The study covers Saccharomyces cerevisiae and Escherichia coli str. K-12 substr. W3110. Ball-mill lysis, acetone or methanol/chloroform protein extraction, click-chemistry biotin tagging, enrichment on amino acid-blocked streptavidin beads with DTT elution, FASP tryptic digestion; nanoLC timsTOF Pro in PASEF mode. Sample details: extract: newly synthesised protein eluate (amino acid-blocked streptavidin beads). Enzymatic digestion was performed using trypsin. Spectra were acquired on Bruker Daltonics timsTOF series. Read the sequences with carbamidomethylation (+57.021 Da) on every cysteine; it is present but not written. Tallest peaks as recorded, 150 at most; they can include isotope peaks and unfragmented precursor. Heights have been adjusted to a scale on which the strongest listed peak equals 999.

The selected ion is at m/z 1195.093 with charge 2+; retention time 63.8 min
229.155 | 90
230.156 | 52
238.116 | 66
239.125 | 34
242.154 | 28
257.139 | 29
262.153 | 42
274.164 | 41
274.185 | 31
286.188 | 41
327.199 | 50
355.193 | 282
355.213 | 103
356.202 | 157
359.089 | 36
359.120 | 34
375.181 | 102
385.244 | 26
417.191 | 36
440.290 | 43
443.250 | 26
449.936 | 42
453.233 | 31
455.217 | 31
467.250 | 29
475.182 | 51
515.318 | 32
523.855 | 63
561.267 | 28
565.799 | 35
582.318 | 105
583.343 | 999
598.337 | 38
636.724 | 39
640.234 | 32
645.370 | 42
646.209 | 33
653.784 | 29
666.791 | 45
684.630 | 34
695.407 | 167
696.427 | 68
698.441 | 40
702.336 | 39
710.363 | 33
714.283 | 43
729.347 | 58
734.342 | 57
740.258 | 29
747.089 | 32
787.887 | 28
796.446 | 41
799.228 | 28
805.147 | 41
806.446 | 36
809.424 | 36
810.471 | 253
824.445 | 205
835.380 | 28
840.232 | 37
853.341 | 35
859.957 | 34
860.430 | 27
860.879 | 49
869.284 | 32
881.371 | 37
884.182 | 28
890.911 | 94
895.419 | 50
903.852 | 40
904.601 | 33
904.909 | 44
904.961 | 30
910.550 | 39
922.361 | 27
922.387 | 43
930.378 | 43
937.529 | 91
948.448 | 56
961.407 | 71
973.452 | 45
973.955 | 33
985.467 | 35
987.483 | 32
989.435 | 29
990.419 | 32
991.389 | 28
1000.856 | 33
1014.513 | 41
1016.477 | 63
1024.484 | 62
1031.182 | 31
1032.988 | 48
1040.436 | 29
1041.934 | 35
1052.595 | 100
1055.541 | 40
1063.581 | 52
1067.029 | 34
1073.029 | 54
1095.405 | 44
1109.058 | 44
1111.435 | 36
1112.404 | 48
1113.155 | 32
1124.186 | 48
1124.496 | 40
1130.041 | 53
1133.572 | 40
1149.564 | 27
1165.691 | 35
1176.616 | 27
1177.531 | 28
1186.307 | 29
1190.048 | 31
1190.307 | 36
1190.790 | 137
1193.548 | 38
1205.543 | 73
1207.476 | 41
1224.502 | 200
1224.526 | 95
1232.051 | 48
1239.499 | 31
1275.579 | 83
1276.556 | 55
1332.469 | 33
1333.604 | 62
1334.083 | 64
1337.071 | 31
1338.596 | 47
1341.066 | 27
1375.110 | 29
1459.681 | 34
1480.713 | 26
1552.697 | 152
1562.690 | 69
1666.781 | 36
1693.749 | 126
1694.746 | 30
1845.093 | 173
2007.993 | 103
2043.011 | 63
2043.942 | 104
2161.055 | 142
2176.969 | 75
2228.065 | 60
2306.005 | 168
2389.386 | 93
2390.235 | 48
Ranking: {"YLDNMSEEEILELNIPTGVPL": "90%"}
Elemental formula: C106H169N23O37S; Backbone bonds with an ion: 9 of 20; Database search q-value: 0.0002; From protein: 2,3-bisphosphoglycerate-dependent phosphoglycerate mutase (gpmA, P62709); Protein positions: 194-214; Organism: Escherichia coli; Neutral mass: 2388.171 Da
Annotated peaks:
y6	583.343
y8	810.471
b10	1224.502
b19	2161.055
b14	1693.749
b18-H2O	2043.942
y10	1052.595
y2	229.155
b13-NH3	1562.690
y7	696.427
b10-NH3	1207.476
b9	1111.435
b7	853.341
y11	1165.691
b14 M+1	1694.746
y4	385.244